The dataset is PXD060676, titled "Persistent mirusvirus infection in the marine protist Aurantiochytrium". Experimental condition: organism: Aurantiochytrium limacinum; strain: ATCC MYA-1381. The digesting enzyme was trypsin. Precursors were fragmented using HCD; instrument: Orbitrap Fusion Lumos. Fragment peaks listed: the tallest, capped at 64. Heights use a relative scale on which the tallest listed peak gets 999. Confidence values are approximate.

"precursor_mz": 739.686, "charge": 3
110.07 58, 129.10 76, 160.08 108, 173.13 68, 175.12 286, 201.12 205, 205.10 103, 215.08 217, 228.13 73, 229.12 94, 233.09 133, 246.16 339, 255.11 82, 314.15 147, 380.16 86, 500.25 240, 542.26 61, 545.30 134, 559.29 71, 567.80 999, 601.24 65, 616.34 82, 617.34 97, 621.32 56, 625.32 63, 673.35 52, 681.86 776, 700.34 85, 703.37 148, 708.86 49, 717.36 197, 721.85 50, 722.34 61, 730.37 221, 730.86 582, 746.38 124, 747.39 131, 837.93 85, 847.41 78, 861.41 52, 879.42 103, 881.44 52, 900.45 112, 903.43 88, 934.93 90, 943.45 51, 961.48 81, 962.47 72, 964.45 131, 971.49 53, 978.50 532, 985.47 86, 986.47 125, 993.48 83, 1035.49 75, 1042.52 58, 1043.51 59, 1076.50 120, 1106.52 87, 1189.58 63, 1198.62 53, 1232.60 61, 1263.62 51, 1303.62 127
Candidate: MTVQSAAEHGVAAGGM[Oxidation]SAALDAR [confident]
Mods: oxidation on M16
Theoretical neutral mass: 2216.0314 Da
Share of listed intensity explained: 30%
Precursor neutral mass: 2216.036 Da
Residues the ladder does not order: S5-E8, H9-V11, G14-M16, A19-D21
Peak identities: 110.07 -> immonium H; 175.12 -> y1; 205.10 -> a2; 215.08 -> b2-H2O; 228.13 -> internal-GVA; 233.09 -> b2; 246.16 -> y2; 314.15 -> b3-H2O; 545.30 -> y5; 616.34 -> y6; 700.34 -> y15²⁺; 703.37 -> y7; 847.41 -> y19-CH4SO²⁺; 879.42 -> y19²⁺; 900.45 -> y10-CH4SO; 934.93 -> y20-NH3²⁺; 943.45 -> y20²⁺; 964.45 -> y10; 971.49 -> y11-CH4SO; 1035.49 -> y11; 1042.52 -> y12-CH4SO; 1043.51 -> y22²⁺; 1106.52 -> y12; 1198.62 -> y14-CH4SO